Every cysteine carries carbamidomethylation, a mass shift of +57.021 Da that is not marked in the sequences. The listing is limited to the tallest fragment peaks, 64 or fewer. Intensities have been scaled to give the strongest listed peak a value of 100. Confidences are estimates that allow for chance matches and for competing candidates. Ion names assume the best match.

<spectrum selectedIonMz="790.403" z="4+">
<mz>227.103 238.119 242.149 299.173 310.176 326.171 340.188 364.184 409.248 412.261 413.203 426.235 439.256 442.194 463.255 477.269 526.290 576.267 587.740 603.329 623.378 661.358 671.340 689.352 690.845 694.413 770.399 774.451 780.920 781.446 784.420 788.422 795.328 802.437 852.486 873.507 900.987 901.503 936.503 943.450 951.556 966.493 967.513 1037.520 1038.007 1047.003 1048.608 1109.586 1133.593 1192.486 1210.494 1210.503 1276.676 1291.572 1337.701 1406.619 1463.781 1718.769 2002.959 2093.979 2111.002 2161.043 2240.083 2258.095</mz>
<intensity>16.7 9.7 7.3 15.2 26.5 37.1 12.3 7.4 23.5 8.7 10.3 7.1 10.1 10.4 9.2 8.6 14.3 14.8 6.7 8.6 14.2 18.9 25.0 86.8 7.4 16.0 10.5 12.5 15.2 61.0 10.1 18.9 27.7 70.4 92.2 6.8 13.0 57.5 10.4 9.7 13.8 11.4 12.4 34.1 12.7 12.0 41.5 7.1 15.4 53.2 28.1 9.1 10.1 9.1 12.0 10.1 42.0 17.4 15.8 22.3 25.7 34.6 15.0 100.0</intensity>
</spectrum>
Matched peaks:
y2 310.176
y3 409.248
y5 623.378
y6 694.413
y7 781.446
y8 852.486
y9 951.556
y10 1048.608
y15 1463.781
y20 2002.959
y21^2 1037.520
y22 2161.043
y23 2258.095
b3 340.188
b4 439.256
b5 526.290
b6 689.352
b7 802.437
b8 901.503
b21 2111.002
y12-NH3^2 603.329
y23-H2O 2240.083
b6-H2O 671.340
b7-H2O 784.420
b21-H2O^2 1047.003
a6 661.358
a8 873.507
internal PE 227.103
internal PEV 326.171
internal PEVS 413.203
internal PVASA 426.235
internal PSAAD 442.194
internal VSYI 463.255
internal TIVY 477.269
internal PEVSY 576.267
Best match: LPEVSYIVPSAADSEHPGSSSPVASATIVYK (prob. 99%)
Calculated monoisotopic mass: 3157.5819 Da; Share of listed intensity explained: 71%; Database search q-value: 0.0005; Protein's organism: Streptomyces rimosus

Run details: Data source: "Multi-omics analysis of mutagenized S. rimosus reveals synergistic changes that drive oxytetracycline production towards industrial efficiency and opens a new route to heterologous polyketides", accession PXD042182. Derived from Streptomyces rimosus subsp. rimosus. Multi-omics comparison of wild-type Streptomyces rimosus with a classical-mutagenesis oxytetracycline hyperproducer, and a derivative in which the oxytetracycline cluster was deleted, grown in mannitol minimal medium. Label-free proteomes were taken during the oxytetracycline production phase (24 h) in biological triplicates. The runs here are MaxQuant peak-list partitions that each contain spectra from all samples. The proteins were cleaved with trypsin. Spectrometer: Q Exactive HF. Charge deconvolution was applied to those fragments whose charge was readable.